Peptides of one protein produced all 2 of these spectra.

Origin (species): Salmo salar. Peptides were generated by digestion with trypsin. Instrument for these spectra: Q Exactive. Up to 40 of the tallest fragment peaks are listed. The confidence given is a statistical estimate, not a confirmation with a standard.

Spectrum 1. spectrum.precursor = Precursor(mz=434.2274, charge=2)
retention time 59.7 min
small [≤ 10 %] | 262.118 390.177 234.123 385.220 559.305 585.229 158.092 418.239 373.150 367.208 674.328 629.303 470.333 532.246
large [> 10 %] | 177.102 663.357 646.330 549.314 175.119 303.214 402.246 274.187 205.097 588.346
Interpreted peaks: 158.09 is y1-NH3, 175.12 is y1, 177.10 is a2, 205.10 is b2, 234.12 is internal FN-CO, 262.12 is internal FN, 274.19 is y2, 385.22 is y3-NH3, 390.18 is internal NFQ, 402.25 is y3, 549.31 is y4, 646.33 is y5-NH3, 663.36 is y5
Candidates, best first:
  GFNFQVR	confident

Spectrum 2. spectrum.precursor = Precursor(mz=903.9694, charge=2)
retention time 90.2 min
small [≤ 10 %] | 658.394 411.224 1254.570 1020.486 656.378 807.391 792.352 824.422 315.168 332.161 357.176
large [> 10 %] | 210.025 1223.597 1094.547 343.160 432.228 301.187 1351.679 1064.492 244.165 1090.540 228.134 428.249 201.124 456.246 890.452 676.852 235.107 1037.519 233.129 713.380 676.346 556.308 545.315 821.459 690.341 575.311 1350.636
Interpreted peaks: 228.13 is b3, 244.17 is y2, 301.19 is y3, 315.17 is a4, 343.16 is b4, 428.25 is a5, 432.23 is y4, 456.25 is b5, 545.32 is y5, 658.39 is y6, 676.35 is y12²⁺, 676.85 is y12²⁺ M+1, 713.38 is b7, 821.46 is y7, 1037.52 is y9, 1094.55 is y10, 1223.60 is y11, 1351.68 is y12
Candidates, best first:
  GGLDLKEGTDYLIMGPK	confident

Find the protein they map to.
Venom factor isoform X1 (LOC106592053, A0ABM3DZ83).